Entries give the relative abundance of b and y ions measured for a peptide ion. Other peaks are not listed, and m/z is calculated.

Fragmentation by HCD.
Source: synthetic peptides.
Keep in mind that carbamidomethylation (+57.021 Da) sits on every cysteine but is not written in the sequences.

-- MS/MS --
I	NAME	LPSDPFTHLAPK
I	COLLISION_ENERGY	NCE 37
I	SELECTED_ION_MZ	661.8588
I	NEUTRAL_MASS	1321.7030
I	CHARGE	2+
|mz|Abundance|ion|
|-----|-----|-----|
|147.113|23|y1|
|211.144|20|b2|
|244.166|100|y2|
|298.176|5|b3|
|315.203|27|y3|
|413.203|17|b4|
|428.287|9|y4|
|448.219|10|b8^2|
|455.761|21|y8^2|
|504.761|1|b9^2|
|510.256|1|b5|
|513.274|4|y9^2|
|540.280|1|b10^2|
|556.790|2|y10^2|
|565.346|14|y5|
|605.317|15|y11^2|
|666.393|14|y6|
|758.372|3|b7|
|813.462|9|y7|
|895.431|17|b8|
|910.515|60|y8|
|1008.515|5|b9|
|1025.542|9|y9|
|1079.552|4|b10|
|1112.573|22|y10|
|1209.626|4|y11|

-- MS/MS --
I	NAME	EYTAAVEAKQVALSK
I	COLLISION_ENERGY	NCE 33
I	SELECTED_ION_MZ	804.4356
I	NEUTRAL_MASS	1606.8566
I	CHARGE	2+
|mz|Abundance|ion|
|-----|-----|-----|
|147.113|20|y1|
|234.145|73|y2|
|293.113|41|b2|
|347.229|32|y3|
|394.161|37|b3|
|418.266|35|y4|
|465.198|18|b4|
|487.287|4|y9^2|
|517.334|19|y5|
|536.235|22|b5|
|536.822|9|y10^2|
|572.340|21|y11^2|
|607.859|23|y12^2|
|635.304|5|b6|
|645.393|27|y6|
|658.383|53|y13^2|
|739.914|8|y14^2|
|764.346|4|b7|
|773.488|32|y7|
|835.383|4|b8|
|844.525|43|y8|
|973.568|100|y9|
|1072.636|74|y10|
|1091.537|12|b10|
|1143.673|58|y11|
|1214.710|29|y12|
|1261.642|5|b12|
|1315.758|21|y13|
|1374.726|3|b13|

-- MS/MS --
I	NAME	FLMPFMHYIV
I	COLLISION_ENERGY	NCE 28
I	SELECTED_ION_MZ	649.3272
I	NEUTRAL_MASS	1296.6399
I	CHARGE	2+
|mz|Abundance|ion|
|-----|-----|-----|
|118.086|6|y1|
|261.160|100|b2|
|392.200|9|b3|
|453.731|13|y7^2|
|531.293|8|y4|
|906.454|70|y7|
|1037.495|42|y8|
|1067.484|8|b8|

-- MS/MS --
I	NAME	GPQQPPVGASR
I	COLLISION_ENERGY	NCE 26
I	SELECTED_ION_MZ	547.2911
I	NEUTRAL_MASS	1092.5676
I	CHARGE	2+
|mz|Abundance|ion|
|-----|-----|-----|
|155.081|5|b2|
|175.119|2|y1|
|262.151|2|y2|
|283.140|11|b3|
|342.195|6|y7^2|
|390.210|4|y4|
|411.199|47|b4|
|470.254|3|y9^2|
|508.251|3|b5|
|518.780|3|y10^2|
|586.331|8|y6|
|683.383|100|y7|
|704.373|2|b7|
|811.442|15|y8|
|939.501|5|y9|

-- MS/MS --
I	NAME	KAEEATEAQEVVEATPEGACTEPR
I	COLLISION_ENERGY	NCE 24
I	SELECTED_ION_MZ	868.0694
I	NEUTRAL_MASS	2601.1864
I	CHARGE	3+
|mz|Abundance|ion|
|-----|-----|-----|
|175.119|1|y1|
|200.139|1|b2|
|272.172|12|y2|
|329.182|2|b3|
|401.214|2|y3|
|415.698|1|b8^2|
|458.225|2|b4|
|479.727|2|b9^2|
|502.262|2|y4|
|508.727|39|y9^2|
|529.262|3|b5|
|544.249|19|b10^2|
|559.251|10|y10^2|
|593.783|21|b11^2|
|630.309|3|b6|
|643.317|17|b12^2|
|659.291|2|y12^2|
|662.293|4|y5|
|707.838|20|b13^2|
|733.330|3|y6|
|743.357|12|b14^2|
|758.359|1|y14^2|
|759.352|4|b7|
|790.351|9|y7|
|793.881|16|b15^2|
|830.389|5|b8|
|842.407|1|b16^2|
|919.394|4|y8|
|958.448|5|b9|
|970.958|1|b19^2|
|1016.447|100|y9|
|1087.490|13|b10|
|1101.497|1|b21^2|
|1117.494|20|y10|
|1166.018|1|b22^2|
|1186.559|14|b11|
|1188.531|11|y11|
|1285.627|9|b12|
|1317.574|9|y12|
|1414.670|3|b13|
|1416.642|4|y13|
|1485.707|3|b14|
|1515.711|1|y14|
|1586.754|7|b15|

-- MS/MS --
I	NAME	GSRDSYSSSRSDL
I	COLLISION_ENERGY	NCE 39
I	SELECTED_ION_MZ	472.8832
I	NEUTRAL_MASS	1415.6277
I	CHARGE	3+
|mz|Abundance|ion|
|-----|-----|-----|
|132.102|19|y1|
|145.061|5|b2|
|151.085|1|b3^2|
|247.129|4|y2|
|252.114|4|b5^2|
|301.162|12|b3|
|332.667|1|y6^2|
|334.161|3|y3|
|416.189|33|b4|
|490.262|12|y4|
|503.221|74|b5|
|542.244|6|b10^2|
|577.294|67|y5|
|643.274|11|b12^2|
|664.326|100|y6|
|666.284|27|b6|
|751.358|76|y7|
|753.316|7|b7|
|914.421|2|y8|
|927.380|1|b9|

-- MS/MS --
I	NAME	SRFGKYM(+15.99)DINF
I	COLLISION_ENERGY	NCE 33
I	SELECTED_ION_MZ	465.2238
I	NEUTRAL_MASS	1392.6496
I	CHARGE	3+
|mz|Abundance|ion|
|-----|-----|-----|
|166.086|73|y1|
|244.140|11|b2|
|280.129|4|y2|
|370.198|9|b6^2|
|391.209|4|b3|
|443.716|20|b7^2|
|448.230|8|b4|
|501.229|100|b8^2|
|502.231|10|y8^2|
|557.771|10|b9^2|
|576.325|21|b5|
|614.793|8|b10^2|
|739.389|9|b6|
|1001.451|4|b8|

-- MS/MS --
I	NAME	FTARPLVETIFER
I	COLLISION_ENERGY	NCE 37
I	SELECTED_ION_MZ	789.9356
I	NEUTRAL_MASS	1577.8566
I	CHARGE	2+
|mz|Abundance|ion|
|-----|-----|-----|
|175.119|76|y1|
|249.123|29|b2|
|304.162|6|y2|
|451.230|8|y3|
|457.758|4|b8^2|
|476.262|38|b4|
|508.282|6|b9^2|
|552.308|7|y9^2|
|564.314|4|y4|
|630.359|4|y10^2|
|665.362|23|y5|
|665.878|5|y11^2|
|686.398|5|b6|
|716.401|1|y12^2|
|785.467|9|b7|
|794.404|19|y6|
|893.473|18|y7|
|914.509|22|b8|
|1006.557|11|y8|
|1015.557|25|b9|
|1103.609|100|y9|
|1128.641|13|b10|
|1275.710|4|b11|
|1404.752|8|b12|

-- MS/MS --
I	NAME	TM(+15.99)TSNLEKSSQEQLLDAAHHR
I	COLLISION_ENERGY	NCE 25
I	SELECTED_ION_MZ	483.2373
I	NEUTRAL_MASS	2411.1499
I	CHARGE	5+
|mz|Abundance|ion|
|-----|-----|-----|
|175.119|7|y1|
|225.122|4|y3^2|
|249.090|13|b2|
|260.641|2|y4^2|
|273.812|3|y7^3|
|296.159|14|y5^2|
|311.507|5|y8^3|
|312.178|10|y2|
|350.138|4|b3|
|353.673|31|y6^2|
|410.215|82|y7^2|
|437.170|3|b4|
|449.237|11|y3|
|461.221|1|b8^2|
|466.757|100|y8^2|
|504.737|3|b9^2|
|520.274|7|y4|
|530.786|21|y9^2|
|540.613|4|y14^3|
|548.253|9|b10^2|
|551.213|22|b5|
|583.627|4|y15^3|
|591.311|9|y5|
|595.307|11|y10^2|
|612.282|11|b11^2|
|621.322|4|y16^3|
|664.297|7|b6|
|676.804|12|b12^2|
|706.338|15|y6|
|740.833|5|b13^2|
|746.369|2|y13^2|
|793.340|4|b7|
|819.422|6|y7|
|1008.467|1|b9|

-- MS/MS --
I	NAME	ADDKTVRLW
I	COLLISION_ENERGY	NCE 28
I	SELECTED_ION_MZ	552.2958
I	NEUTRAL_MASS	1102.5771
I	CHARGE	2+
|mz|Abundance|ion|
|-----|-----|-----|
|187.071|8|b2|
|205.097|9|y1|
|302.098|7|b3|
|318.181|4|y2|
|393.709|9|b7^2|
|401.750|22|y6^2|
|430.193|5|b4|
|450.251|25|b8^2|
|459.264|100|y7^2|
|474.282|12|y3|
|516.777|25|y8^2|
|531.241|6|b5|
|573.351|28|y4|
|630.309|2|b6|
|674.398|80|y5|
|786.410|5|b7|
|802.493|12|y6|
|899.495|5|b8|
|917.520|13|y7|